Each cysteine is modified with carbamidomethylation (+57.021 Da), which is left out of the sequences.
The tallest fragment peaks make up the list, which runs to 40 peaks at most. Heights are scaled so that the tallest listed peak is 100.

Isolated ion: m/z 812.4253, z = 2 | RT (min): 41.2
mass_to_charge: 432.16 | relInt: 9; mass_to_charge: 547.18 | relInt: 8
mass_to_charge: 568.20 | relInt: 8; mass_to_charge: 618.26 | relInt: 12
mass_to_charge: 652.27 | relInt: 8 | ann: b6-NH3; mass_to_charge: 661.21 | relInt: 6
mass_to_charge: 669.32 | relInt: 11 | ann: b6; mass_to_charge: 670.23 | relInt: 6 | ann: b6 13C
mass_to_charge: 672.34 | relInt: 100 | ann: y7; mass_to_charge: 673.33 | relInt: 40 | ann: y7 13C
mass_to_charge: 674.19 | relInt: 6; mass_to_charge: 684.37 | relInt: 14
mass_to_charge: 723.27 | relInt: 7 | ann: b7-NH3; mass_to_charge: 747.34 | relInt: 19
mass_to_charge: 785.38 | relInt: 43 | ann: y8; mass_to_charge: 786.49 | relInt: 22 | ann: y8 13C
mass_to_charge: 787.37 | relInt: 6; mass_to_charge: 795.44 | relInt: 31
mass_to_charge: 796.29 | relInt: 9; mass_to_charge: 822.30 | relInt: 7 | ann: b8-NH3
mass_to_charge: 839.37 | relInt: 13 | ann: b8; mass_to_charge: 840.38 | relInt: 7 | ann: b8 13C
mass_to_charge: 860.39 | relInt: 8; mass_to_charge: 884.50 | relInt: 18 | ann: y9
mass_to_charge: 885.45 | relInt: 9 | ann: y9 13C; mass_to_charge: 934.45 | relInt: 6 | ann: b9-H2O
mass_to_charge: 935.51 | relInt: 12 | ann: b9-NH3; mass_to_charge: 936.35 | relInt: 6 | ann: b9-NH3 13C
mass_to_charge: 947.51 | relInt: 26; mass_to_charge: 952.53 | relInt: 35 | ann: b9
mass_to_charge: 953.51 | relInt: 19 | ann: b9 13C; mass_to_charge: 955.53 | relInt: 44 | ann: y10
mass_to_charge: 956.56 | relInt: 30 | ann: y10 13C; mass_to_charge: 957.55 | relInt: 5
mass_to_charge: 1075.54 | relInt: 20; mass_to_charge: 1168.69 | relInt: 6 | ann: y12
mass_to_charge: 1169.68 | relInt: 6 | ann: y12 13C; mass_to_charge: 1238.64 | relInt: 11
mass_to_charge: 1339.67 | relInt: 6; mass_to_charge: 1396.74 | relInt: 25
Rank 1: TPEQNVAVIPGANSAR
Confidence: 90%
Formula: C68H114N22O24
Calculated monoisotopic mass: 1622.8376 Da
Precursor error: -1.0 ppm
Bonds covered: 5 of 15
Precursor neutral mass: 1622.836 Da

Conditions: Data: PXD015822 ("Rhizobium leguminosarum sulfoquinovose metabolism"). Sample origin: Rhizobium cf. leguminosarum. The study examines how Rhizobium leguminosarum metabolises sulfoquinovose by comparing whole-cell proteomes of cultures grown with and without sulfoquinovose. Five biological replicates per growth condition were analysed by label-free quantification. Conditions of this sample: material: whole cell lysate; treatment: sulfoquinovose. enzyme=trypsin. Setup: LTQ Orbitrap Elite, CID. Low-resolution MS/MS; allow 0.5 m/z on fragment masses.